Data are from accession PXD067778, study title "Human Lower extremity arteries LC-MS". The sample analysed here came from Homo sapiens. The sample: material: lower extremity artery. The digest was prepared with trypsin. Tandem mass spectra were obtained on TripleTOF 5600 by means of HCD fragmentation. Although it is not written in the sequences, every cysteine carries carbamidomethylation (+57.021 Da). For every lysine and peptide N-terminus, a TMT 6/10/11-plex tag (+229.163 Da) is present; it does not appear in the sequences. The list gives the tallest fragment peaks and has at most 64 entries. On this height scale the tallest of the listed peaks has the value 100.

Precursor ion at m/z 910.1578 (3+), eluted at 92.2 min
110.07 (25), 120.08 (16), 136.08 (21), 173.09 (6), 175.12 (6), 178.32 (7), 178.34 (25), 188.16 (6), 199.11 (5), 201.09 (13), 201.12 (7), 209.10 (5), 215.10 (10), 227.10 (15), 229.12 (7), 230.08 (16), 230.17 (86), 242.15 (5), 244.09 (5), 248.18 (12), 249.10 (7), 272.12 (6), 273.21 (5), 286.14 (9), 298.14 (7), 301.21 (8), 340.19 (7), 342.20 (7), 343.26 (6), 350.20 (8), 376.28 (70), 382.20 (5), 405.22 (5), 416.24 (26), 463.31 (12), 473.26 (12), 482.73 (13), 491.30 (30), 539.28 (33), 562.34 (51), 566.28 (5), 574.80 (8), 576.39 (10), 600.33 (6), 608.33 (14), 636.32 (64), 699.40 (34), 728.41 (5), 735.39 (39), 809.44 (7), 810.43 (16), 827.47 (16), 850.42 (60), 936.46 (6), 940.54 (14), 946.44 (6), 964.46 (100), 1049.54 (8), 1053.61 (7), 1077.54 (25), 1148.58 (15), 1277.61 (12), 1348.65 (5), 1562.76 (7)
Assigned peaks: y1 +K at 376.28, y2 +D at 491.30, y3 +A at 562.34, y4 +H at 699.40, y4 2+ at 350.20, y6 +LQ at 940.54, b1 +A at 301.21, b2 +D at 416.24, b3 +G at 473.26, b4 +Y at 636.32, b5 +V at 735.39, b6 +D at 850.42, b7 +N at 964.46, b8 +L at 1077.54, b9 +A at 1148.58, b10 +E at 1277.61, b11 +A at 1348.65, b13 +VD at 1562.76, y5-H2O at 809.44, y5-NH3 at 810.43, y5-H2O 2+ at 405.22, a1 at 273.21, a4 at 608.33, a8 at 1049.54, internal AE-CO at 173.09, internal AE at 201.09, internal DL-CO at 201.12, internal HA at 209.10, internal VD at 215.10, internal DL at 229.12, internal DN at 230.08, internal LQ at 242.15, internal AEA at 272.12, internal AVD at 286.14, internal DLL at 342.20, imm(H) at 110.07, imm(Y) at 136.08, whole tag at 230.17
Best match: ADGYVDNLAEAVDLLLQHADK
P(correct): 99%
Other possibilities: -
Mods: only the fixed ones
Precursor error: +1.1 ppm
Matched intensity: 77%
Bonds covered: 17 of 20
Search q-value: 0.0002
Source protein: Phospholysine phosphohistidine inorganic pyrophosphate phosphatase (LHPP, Q9H008)
Species: Homo sapiens